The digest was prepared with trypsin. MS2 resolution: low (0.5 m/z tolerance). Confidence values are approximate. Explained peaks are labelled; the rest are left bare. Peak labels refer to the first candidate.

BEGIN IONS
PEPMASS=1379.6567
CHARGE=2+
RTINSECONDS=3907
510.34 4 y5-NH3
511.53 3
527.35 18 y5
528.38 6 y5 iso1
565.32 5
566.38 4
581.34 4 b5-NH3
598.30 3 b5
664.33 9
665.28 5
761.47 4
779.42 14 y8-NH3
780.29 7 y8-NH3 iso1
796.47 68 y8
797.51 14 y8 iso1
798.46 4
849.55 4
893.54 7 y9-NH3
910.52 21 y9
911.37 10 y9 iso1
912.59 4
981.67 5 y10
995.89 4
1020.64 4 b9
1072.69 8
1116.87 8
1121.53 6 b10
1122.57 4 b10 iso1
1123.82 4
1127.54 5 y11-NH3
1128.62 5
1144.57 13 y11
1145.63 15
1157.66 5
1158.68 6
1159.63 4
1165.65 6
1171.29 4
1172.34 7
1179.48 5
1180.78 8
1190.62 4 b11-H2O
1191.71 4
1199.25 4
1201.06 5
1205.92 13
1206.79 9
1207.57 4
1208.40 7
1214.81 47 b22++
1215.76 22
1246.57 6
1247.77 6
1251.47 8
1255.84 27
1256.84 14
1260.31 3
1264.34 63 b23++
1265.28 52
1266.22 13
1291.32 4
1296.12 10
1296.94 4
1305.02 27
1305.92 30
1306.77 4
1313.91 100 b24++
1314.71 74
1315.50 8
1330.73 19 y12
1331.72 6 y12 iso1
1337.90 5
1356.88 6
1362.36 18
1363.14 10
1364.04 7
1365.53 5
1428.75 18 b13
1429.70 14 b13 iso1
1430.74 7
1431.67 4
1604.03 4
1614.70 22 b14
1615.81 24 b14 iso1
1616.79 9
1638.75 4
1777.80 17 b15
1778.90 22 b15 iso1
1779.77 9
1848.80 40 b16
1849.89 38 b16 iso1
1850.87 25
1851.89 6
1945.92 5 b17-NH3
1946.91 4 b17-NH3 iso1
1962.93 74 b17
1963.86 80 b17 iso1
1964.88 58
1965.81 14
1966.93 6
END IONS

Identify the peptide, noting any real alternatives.
LQELNPGHMTSGYWYANPGDPVVVN
How sure: 99%

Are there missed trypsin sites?
Missed cleavages: none.

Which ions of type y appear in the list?
y5, y8, y9, y10, y11 and y12.